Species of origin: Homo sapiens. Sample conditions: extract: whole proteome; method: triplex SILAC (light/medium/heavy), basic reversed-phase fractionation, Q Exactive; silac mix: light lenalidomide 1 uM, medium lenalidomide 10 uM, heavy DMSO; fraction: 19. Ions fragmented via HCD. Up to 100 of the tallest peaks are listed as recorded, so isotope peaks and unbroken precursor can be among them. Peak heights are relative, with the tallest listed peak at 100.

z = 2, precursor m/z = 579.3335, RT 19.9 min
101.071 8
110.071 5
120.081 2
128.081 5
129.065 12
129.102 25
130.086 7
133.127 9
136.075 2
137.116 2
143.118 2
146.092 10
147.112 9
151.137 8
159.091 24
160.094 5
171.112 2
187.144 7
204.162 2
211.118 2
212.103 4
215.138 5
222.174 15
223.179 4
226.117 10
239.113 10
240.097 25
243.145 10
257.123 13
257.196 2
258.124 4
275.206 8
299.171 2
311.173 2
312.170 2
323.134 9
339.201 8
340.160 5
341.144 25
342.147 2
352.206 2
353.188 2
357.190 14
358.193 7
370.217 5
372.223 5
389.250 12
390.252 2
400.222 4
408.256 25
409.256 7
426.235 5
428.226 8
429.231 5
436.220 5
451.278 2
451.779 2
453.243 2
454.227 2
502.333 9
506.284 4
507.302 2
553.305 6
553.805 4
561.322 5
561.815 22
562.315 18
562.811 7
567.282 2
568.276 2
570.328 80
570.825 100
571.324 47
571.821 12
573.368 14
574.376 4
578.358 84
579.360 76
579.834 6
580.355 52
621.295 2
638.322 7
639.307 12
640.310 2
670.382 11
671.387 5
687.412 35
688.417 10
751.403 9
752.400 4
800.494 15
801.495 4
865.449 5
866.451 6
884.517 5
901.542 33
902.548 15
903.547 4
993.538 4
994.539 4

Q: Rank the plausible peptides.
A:
* QQTLNALNKK - 0.99

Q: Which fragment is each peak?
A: y1 (147.112) | y2 (275.206) | y3 (389.250) | y4 (502.333) | y5 (573.368) | y6 (687.412) | y7 (800.494) | y8 (901.542) | y8^2 (451.278) | b2 (257.123) | b9^2 (506.284) | y1-H2O (129.102) | y1-NH3 (130.086) | y2-H2O (257.196) | y3-NH3 (372.223) | y6-NH3 (670.382) | y8-NH3 (884.517) | b2-H2O (239.113) | b2-NH3 (240.097) | b3-H2O (340.160) | b3-NH3 (341.144) | b4-H2O (453.243) | b4-NH3 (454.227) | b5-H2O (567.282) | b5-NH3 (568.276) | b6-H2O (638.322) | b6-NH3 (639.307) | b7-H2O (751.403) | b8-H2O (865.449) | b9-H2O (993.538) | b9-NH3 (994.539) | a1 (101.071) | p-H2O^2 (570.328) | p-NH3^2 (570.825) | int TL-CO (187.144) | int TL (215.138) | int NK (243.145) | int LNA (299.171) | b2 iso1 (258.124) | b3-NH3 iso1 (342.147) | y3 iso1 (390.252) | y8^2 iso1 (451.779) | p-NH3^2 iso1 (571.324) | p-NH3^2 iso2 (571.821) | y5 iso1 (574.376) | b6-NH3 iso1 (640.310) | y6-NH3 iso1 (671.387) | y6 iso1 (688.417) | b7-H2O iso1 (752.400) | y7 iso1 (801.495) | y8 iso1 (902.548) | y8 iso2 (903.547)